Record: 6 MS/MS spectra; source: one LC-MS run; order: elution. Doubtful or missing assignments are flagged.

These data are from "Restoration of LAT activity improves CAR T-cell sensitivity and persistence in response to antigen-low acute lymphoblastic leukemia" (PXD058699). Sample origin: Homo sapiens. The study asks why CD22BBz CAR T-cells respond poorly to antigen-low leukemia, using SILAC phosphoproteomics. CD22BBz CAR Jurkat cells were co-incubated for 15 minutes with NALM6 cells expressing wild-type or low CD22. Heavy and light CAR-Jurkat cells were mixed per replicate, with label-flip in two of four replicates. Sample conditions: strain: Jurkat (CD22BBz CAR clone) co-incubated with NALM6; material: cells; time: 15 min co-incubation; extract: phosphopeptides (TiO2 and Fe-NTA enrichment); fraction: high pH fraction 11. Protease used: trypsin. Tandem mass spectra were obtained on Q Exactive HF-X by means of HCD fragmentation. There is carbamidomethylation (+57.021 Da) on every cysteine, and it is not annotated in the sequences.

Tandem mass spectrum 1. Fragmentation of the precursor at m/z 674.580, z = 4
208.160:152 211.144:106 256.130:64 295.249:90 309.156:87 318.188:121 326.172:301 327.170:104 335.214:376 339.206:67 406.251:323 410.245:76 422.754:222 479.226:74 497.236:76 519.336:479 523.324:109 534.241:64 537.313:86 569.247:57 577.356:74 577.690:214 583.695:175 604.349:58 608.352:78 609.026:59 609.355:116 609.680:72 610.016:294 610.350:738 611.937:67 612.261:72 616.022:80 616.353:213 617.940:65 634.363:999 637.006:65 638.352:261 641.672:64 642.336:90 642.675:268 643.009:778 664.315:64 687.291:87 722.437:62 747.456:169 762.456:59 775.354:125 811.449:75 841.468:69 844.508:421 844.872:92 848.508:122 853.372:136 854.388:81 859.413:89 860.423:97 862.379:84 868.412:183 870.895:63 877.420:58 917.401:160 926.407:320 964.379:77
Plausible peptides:
  APSATS(ph)PSGQLPHHSSTQPLDLAPGR(+6) (0.65)
  APSATSPS(ph)GQLPHHSSTQPLDLAPGR(+6) (0.10)
  APSAT(ph)SPSGQLPHHSSTQPLDLAPGR(+6) (0.05)
The site of the modification is ambiguous.
Neutral mass: 2694.291 Da
Assignments, taking the likeliest candidate: y3 335.214; y4 406.251; y5 519.336; y6 634.363; y8 844.508; y8++ 422.754; y10++ 537.313; b3 256.130; b4 327.170; b10 964.379; b17++ 862.379; b18++ 926.407; b18+++ 617.940; y3-NH3 318.188; y6-H2O 616.353; b4-H2O 309.156; b6-H3PO4 497.236; b17-H2O++ 853.372; b18-H3PO4++ 877.420; b18-H2O++ 917.401; internal LP 211.144; internal PLD 326.172; internal QLP 339.206

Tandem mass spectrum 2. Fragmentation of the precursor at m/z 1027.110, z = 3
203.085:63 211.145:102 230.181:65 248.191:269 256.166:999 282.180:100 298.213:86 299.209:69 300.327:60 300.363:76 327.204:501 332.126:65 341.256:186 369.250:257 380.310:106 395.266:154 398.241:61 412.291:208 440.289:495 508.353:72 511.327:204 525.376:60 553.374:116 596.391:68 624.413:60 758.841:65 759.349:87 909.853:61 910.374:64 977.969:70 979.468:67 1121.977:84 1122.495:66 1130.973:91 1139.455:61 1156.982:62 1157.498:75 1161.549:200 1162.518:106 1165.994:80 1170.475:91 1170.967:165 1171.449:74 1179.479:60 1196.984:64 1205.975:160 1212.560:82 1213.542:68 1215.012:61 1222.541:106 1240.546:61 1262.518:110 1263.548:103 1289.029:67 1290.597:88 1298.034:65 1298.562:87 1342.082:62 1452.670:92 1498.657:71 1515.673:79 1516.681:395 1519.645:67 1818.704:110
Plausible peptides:
  LAALALASSENSS(ph)ST(ph)PEECEEM(ox)SEK(+4)PK(+4) (0.10)
  LAALALASSENS(ph)SST(ph)PEECEEM(ox)SEK(+4)PK(+4) (0.10)
  LAALALASSENS(ph)S(ph)STPEECEEM(ox)SEK(+4)PK(+4) (0.05)
  LAALALAS(ph)SENSSST(ph)PEECEEM(ox)SEK(+4)PK(+4) (0.05)
The site of the modification is ambiguous.
Neutral mass: 3078.308 Da
Assignments, taking the likeliest candidate: y2 248.191; y3 380.310; y5 596.391; y9 1161.549; y10 1290.597; y12 1516.681; y12++ 758.841; b3 256.166; b4 369.250; b5 440.289; b6 553.374; b7 624.413; y2-H2O 230.181; y12-H2O 1498.657; y20-H3PO4++ 1179.479; a4 341.256; a5 412.291; a6 525.376; internal LAL 298.213; internal AALA 327.204; y12++ M+1 759.349

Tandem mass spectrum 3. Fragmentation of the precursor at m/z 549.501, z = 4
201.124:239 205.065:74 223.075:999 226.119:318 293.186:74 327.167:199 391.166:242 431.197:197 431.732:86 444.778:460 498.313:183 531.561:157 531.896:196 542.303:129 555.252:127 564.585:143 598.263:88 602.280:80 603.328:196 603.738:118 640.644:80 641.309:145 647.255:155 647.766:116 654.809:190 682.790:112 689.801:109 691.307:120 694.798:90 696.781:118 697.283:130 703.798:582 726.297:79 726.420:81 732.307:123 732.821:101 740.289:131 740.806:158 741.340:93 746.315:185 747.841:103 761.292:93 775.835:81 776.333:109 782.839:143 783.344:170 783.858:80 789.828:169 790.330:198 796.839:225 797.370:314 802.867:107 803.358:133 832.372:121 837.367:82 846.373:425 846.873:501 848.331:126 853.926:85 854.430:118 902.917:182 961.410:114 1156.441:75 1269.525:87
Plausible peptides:
  LSSES(ph)HHGGSPIHWVLPAGM(ox) (0.40)
  LSS(ph)ESHHGGSPIHWVLPAGM(ox) (0.35)
  LSSESHHGGS(ph)PIHWVLPAGM(ox) (0.10)
  LS(ph)SESHHGGSPIHWVLPAGM(ox) (0.05)
The site of the modification is ambiguous.
Protein's organism: Homo sapiens
Neutral mass: 2193.975 Da
Assignments, taking the likeliest candidate: y2 223.075; y4 391.166; b2 201.124; b11 1156.441; b12 1269.525; b13++ 703.798; b14++ 796.839; b14+++ 531.561; b15++ 846.373; b15+++ 564.585; b16++ 902.917; b16+++ 602.280; y2-H2O 205.065; y4-CH4SO 327.167; b10-H3PO4 961.410; b13-H3PO4++ 654.809; b13-H2O++ 694.798; b14-H3PO4++ 747.841; b15-H2O++ 837.367; b16-H3PO4++ 853.926; internal PAG 226.119; b14+++ M+1 531.896; b15++ M+1 846.873; b16-H3PO4++ M+1 854.430

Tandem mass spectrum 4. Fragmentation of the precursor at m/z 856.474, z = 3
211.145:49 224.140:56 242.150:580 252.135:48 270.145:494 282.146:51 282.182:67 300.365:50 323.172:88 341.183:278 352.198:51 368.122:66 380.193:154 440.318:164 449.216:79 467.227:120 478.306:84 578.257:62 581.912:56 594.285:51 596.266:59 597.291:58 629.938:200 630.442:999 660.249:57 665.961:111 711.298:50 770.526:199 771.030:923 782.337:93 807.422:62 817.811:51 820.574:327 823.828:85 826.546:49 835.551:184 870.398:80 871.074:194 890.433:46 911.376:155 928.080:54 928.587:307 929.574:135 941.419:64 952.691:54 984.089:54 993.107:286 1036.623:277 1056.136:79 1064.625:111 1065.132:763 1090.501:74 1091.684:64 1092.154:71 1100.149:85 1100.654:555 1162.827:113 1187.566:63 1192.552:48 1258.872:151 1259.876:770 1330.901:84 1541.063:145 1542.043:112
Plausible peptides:
  S(ph)SIAGSEDAEPLAPPIK(+4)PIK(+4)PVTR(+6) (0.50)
  SS(ph)IAGSEDAEPLAPPIK(+4)PIK(+4)PVTR(+6) (0.50)
The site of the modification is ambiguous.
Protein's organism: Homo sapiens
Neutral mass: 2566.400 Da
Assignments, taking the likeliest candidate: y2 282.182; y4 478.306; y7 820.574; y8 952.691; y10 1162.827; y10++ 581.912; y11 1259.876; y11++ 630.442; y12 1330.901; y12++ 665.961; y14 1541.063; y14++ 771.030; y15++ 835.551; y16++ 871.074; y17++ 928.587; y18++ 993.107; y19++ 1036.623; y20++ 1065.132; y21++ 1100.654; b3 368.122; y15-H2O++ 826.546; y18-H2O++ 984.089; y20-H2O++ 1056.136; y21-NH3++ 1092.154; b3-H3PO4 270.145; b4-H3PO4 341.183; precursor-H3PO4+++ 823.828; internal PL 211.145; internal IAG 242.150; internal PPIK(+4) 440.318

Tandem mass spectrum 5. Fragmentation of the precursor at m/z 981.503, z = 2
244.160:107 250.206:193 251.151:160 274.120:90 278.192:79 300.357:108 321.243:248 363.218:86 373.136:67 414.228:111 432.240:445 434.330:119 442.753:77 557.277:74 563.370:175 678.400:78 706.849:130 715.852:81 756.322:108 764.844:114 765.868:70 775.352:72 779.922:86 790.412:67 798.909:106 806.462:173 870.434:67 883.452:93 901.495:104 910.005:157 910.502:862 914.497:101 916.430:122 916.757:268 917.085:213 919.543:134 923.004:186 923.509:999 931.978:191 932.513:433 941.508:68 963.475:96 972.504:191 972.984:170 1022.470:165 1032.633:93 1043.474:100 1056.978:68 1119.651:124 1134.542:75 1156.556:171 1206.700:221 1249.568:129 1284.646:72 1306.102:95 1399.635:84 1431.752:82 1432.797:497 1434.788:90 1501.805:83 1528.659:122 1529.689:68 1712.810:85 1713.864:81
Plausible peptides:
  K(+4)ETS(ph)PESSLIQDEIAVK(+4) (0.99)
Modified residues: a SILAC label on K1, phosphorylation on S4 and a SILAC label on K17
Chemical formula: C80H129[2H]8N20O34P
Protein's organism: Homo sapiens
Neutral mass: 1960.991 Da
Assignments: y2 250.206; y3 321.243; y4 434.330; y5 563.370; y6 678.400; y7 806.462; y8 919.543; y9 1032.633; y10 1119.651; y11 1206.700; y13 1432.797; b3 363.218; b6 756.322; b9 1043.474; b10 1156.556; b12 1399.635; b13 1528.659; b13++ 764.844; b15 1712.810; y14-H3PO4 1501.805; b2-H2O 244.160; b4-H3PO4 432.240; b13-H3PO4++ 715.852; b16-H3PO4 1713.864; precursor-H3PO4++ 932.513; precursor-H2O++ 972.504; precursor-NH3++ 972.984; internal QDE 373.136

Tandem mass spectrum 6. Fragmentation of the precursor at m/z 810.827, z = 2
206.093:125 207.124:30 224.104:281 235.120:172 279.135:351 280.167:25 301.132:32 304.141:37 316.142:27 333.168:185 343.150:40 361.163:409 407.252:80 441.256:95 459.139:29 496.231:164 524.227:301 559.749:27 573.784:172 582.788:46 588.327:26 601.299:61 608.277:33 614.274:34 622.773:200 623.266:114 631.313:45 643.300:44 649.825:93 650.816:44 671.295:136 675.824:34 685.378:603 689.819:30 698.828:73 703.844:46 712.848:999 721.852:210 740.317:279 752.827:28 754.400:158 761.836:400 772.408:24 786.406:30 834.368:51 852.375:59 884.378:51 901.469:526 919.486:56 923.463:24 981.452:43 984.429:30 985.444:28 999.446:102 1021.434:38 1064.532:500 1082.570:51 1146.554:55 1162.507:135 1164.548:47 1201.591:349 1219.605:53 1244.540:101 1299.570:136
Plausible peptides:
  GS(ph)PHYFS(ph)PFR(+6)PY (0.99)
Modified residues: phosphorylation on S2, phosphorylation on S7 and a heavy SILAC label on R10
Chemical formula: C65[13C]6H93N17O23P2
Protein's organism: Homo sapiens
Neutral mass: 1619.639 Da
Assignments: y2 279.135; y3 441.256; y4 588.327; y5 685.378; y6 852.375; y7 999.446; y8 1162.507; y9 1299.570; b4 459.139; y6-H3PO4 754.400; y6-H2O 834.368; y7-H3PO4 901.469; y8-H3PO4 1064.532; y9-H3PO4 1201.591; y9-H3PO4++ 601.299; y10-H3PO4++ 649.825; b3-H3PO4 224.104; b4-H3PO4 361.163; b5-H3PO4 524.227; b6-H3PO4 671.295; b10-H3PO4 1244.540; b10-H3PO4++ 622.773; precursor-H3PO4++ 761.836; internal PH-CO 207.124; internal PH 235.120; internal HY 301.132; internal PFR(+6) 407.252